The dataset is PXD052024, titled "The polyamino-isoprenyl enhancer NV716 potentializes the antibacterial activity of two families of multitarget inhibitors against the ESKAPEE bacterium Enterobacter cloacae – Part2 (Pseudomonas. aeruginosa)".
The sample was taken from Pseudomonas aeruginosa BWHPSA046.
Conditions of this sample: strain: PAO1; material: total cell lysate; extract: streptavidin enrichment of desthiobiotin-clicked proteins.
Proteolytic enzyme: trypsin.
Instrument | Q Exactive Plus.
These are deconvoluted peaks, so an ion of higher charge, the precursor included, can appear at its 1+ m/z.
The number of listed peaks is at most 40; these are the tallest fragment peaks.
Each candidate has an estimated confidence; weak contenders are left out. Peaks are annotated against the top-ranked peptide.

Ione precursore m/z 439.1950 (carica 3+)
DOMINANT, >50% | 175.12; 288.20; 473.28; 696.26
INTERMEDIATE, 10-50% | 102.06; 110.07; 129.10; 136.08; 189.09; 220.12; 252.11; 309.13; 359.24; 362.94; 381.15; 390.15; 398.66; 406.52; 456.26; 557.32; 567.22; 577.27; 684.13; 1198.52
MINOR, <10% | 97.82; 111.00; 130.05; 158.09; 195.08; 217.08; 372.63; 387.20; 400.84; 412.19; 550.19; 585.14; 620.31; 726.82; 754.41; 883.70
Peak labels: 175.12: y1 +R, 288.20: y2 +L, 359.24: y3 +A, 473.28: y4 +N, 620.31: y5 +M[Oxidation], 309.13: b2 +[Carbamidomethyl]-NH, 567.22: b4 +EE, 696.26: b5 +E, 158.09: y1-NH3, 456.26: y4-NH3, 550.19: b4-NH3, 102.06: imm(E), 110.07: imm(H)
Peptide: [Carbamidomethyl]-NHEEEM[Oxidation]NALR
Reliability: toss-up, 45%
Also possible: NHEE[Carbamidomethyl]EM[Oxidation]NALR [long shot, 20%]; anything else [long shot, 35%]
The peaks do not settle the modification site.